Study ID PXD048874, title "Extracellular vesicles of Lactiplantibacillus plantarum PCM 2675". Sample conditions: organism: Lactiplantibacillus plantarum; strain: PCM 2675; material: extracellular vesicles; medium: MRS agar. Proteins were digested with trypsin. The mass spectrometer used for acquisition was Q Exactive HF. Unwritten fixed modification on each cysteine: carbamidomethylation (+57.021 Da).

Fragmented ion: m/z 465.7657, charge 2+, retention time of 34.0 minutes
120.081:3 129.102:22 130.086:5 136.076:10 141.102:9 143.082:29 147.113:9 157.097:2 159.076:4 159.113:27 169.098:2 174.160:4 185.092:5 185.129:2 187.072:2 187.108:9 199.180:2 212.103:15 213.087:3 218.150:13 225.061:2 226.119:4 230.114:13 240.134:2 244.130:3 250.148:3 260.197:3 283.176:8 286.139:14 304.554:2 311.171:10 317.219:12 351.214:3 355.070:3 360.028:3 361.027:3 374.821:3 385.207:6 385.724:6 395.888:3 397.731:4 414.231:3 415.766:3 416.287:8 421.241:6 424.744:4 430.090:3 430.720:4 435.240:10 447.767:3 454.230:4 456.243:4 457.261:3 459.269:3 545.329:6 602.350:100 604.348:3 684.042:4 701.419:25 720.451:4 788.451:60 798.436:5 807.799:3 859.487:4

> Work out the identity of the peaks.
147.11 y1+, 218.15 y2+, 317.22 y3+, 416.29 y4+, 545.33 y5+, 602.35 y6+, 701.42 y7+, 351.21 y7++, 788.45 y8+, 859.49 y9+, 143.08 b2+, 230.11 b3+, 129.10 y1-H2O+, 130.09 y1-NH3+, 385.72 y8-H2O++, 421.24 y9-H2O++, 212.10 b3-H2O+, 311.17 b4-H2O+, 157.10 internal VG, 159.08 internal AS, 159.11 internal SV-CO, 169.10 internal SV-H2O, 187.07 internal GE, 187.11 internal SV, 226.12 internal SVG-H2O, 244.13 internal SVG, 286.14 internal VGE, 385.21 internal VGEV

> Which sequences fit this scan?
{"AASVGEVVAK": "confident, 99%"}